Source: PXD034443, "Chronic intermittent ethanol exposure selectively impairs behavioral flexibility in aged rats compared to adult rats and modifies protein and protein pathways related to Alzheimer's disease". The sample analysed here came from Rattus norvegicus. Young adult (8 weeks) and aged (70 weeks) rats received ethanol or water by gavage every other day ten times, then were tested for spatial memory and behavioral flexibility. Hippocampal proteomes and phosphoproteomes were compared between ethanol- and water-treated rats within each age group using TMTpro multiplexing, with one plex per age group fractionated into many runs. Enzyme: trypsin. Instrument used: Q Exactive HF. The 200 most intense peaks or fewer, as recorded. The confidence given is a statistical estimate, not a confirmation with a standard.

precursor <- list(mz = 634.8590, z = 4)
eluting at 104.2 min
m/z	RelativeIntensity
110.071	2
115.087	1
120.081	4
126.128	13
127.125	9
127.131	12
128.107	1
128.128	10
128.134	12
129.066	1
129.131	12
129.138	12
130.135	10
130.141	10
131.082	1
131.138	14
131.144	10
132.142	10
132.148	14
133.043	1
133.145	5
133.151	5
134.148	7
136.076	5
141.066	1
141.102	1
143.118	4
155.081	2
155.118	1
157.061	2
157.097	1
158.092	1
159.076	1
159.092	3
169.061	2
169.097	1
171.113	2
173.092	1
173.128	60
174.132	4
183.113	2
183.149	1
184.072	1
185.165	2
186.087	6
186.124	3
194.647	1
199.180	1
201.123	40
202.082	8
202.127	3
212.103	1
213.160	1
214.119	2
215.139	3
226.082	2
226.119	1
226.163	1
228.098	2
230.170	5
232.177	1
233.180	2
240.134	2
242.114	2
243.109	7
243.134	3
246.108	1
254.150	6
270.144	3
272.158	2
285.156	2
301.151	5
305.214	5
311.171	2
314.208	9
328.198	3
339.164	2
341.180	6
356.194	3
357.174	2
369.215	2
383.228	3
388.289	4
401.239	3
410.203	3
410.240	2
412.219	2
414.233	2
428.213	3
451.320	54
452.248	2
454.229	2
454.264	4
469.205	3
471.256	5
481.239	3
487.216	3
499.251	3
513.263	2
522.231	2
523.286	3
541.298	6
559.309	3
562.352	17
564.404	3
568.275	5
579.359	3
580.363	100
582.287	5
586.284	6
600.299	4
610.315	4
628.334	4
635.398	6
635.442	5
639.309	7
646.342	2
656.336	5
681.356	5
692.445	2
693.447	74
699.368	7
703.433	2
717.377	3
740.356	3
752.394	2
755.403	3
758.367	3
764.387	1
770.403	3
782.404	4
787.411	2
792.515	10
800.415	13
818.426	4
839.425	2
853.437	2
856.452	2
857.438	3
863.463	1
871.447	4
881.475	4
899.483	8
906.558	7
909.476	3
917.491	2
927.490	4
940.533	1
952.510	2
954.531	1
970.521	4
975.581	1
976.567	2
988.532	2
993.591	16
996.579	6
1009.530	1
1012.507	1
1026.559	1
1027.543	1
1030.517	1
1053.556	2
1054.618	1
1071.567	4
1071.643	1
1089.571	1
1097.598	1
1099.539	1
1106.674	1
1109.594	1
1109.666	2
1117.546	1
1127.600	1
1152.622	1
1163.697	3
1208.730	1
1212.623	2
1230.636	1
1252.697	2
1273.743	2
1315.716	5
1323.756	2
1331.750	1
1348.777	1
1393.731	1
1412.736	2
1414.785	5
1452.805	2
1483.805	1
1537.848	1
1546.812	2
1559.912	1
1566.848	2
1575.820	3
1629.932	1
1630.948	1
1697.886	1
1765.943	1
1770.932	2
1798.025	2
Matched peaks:
y1: 451.320
y1++: 226.163
y2: 580.363
y3: 693.447
y4: 792.515
y5: 906.558
y6: 993.591
y7: 1106.674
y8: 1163.697
y10: 1348.777
b2: 201.123
b3: 314.208
b4: 401.239
b6: 559.309
b7: 646.342
b8: 717.377
b9: 818.426
b10: 917.491
b11: 988.532
b12: 1089.571
y2-H2O: 562.352
y6-H2O: 975.581
y6-NH3: 976.567
y9-H2O: 1273.743
y10-NH3: 1331.750
b2-H2O: 183.113
b4-H2O: 383.228
b6-H2O: 541.298
b7-H2O: 628.334
b8-H2O: 699.368
b9-H2O: 800.415
b10-H2O: 899.483
b11-H2O: 970.521
b12-H2O: 1071.567
b16-H2O: 1412.736
a2: 173.128
internal SA-CO: 131.082
internal SA-H2O: 141.066
internal VA-CO: 143.118
internal AT-H2O: 155.081
internal VG: 157.097
internal GQ-CO: 158.092
internal SA: 159.076
internal VA: 171.113
internal AT: 173.092
internal SN-H2O: 184.072
internal VI-CO: 185.165
internal GQ: 186.087
internal NV-CO: 186.124
internal SN: 202.082
internal VI: 213.160
internal NV: 214.119
internal IE-CO: 215.139
internal SSA-H2O: 228.098
internal GQG: 243.109
internal IE: 243.134
internal SSA: 246.108
internal ATV-H2O: 254.150
internal ATV: 272.158
internal VGQ: 285.156
internal SNV: 301.151
internal GQGI: 356.194
internal ISNV: 414.233
tag ion: 305.214
reporter: 126.128
reporter: 127.125
reporter: 127.131
reporter: 128.128
reporter: 128.134
reporter: 129.131
reporter: 129.138
reporter: 130.135
reporter: 130.141
reporter: 131.138
reporter: 131.144
reporter: 132.142
reporter: 132.148
reporter: 133.145
reporter: 133.151
reporter: 134.148
a2 M+1: 174.132
b2 M+1: 202.127
First choice: SLLSSASATVATVGQGISNVIEK(tmtpro)
Est. probability: 99%
Chemical formula: C103[13C]7H191N27[15N]2O38 | Calculated mass: 2535.4080 Da | Error: -0.5 ppm | Cleavages seen: 19 of 22 | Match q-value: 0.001 | From protein: Family with sequence similarity 114, member A2 (Fam114a2, A0ABK0LAK6) | Species: Rattus norvegicus | Neutral mass: 2535.407 Da | Residues the ladder does not order: S1-L2, S5-A6, G14-Q15